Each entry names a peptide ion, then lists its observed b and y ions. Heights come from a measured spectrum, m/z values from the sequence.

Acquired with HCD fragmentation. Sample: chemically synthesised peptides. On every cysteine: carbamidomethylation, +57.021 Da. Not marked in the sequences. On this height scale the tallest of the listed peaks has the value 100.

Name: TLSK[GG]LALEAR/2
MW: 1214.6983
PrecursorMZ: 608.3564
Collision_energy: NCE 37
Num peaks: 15
175.119 20 y1
215.139 25 b2
246.156 43 y2
302.171 3 b3
375.199 23 y3
457.775 3 y7++
488.283 27 y4
501.291 3 y8++
544.309 2 b4
559.320 82 y5
672.404 100 y6
728.430 1 b6
914.542 21 y7
1001.574 81 y8
1114.658 1 y9

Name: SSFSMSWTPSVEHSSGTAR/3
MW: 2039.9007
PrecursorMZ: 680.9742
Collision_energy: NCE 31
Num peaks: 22
175.071 10 b2
175.119 4 y1
322.140 6 b3
358.178 5 y7++
404.225 3 y4
409.172 7 b4
472.233 2 y9++
491.257 5 y5
515.749 8 y10++
564.276 100 y11++
578.289 16 y6
614.799 40 y12++
707.839 9 y13++
715.348 22 y7
751.355 22 y14++
816.875 7 y15++
844.391 20 y8
860.391 10 y16++
943.459 7 y9
1030.491 10 y10
1127.544 66 y11
1228.592 10 y12

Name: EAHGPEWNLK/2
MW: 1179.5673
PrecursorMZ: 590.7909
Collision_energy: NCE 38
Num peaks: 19
147.113 100 y1
201.087 5 b2
260.197 56 y2
338.146 84 b3
374.240 47 y3
395.167 42 b4
404.175 2 b7++
490.751 38 y8++
492.220 7 b5
526.270 10 y9++
560.319 44 y4
621.263 36 b6
689.362 8 y5
786.414 44 y6
807.342 23 b7
843.436 92 y7
921.385 30 b8
980.495 10 y8
1034.469 2 b9

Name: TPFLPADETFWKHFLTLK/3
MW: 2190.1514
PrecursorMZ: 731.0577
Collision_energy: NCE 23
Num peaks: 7
199.108 7 b2
346.176 13 b3
459.260 27 b4
725.398 27 y11++
866.956 100 y14++
923.499 13 y15++
997.033 27 y16++

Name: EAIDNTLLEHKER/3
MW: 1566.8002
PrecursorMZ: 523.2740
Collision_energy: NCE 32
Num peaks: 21
175.119 11 y1
201.087 10 b2
285.161 6 y4++
304.162 6 y2
349.683 2 y5++
406.225 11 y6++
429.198 1 b4
432.257 7 y3
462.767 16 y7++
513.291 22 y8++
569.315 17 y4
570.312 36 y9++
627.826 100 y10++
632.830 5 b11++
684.367 21 y11++
698.358 25 y5
719.886 5 y12++
811.442 27 y6
924.526 10 y7
1025.574 3 y8
1254.644 2 y10

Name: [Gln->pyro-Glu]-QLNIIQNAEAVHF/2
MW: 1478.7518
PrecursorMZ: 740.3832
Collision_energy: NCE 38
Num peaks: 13
166.086 1 y1
225.123 23 b2
303.145 59 y2
339.166 100 b3
402.214 8 y3
452.250 15 b4
473.251 7 y4
565.334 1 b5
602.293 3 y5
673.330 3 y6
787.373 4 y7
915.432 2 y8
1028.516 3 y9

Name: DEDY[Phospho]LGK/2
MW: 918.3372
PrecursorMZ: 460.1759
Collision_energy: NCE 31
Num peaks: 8
147.113 64 y1
204.134 62 y2
245.077 21 b2
317.218 46 y3
360.104 3 b3
560.248 33 y4
675.275 100 y5
804.318 6 y6